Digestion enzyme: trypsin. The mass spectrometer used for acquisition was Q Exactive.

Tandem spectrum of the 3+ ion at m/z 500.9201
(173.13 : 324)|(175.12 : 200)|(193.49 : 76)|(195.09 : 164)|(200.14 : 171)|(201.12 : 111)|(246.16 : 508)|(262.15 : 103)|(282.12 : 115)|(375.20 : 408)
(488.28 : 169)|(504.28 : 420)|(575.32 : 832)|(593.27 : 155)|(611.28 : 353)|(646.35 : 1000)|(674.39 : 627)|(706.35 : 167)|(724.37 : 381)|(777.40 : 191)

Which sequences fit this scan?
{"GHSLESIMASIEAR": 0.99}

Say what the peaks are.
646.35  y6
575.32  y5
246.16  y2
375.20  y3
724.37  b7
611.28  b6
173.13  internal SL-28
175.12  y1
777.40  y7
488.28  y4
706.35  b7-18
195.09  b2
593.27  b6-18
282.12  b3
201.12  internal SL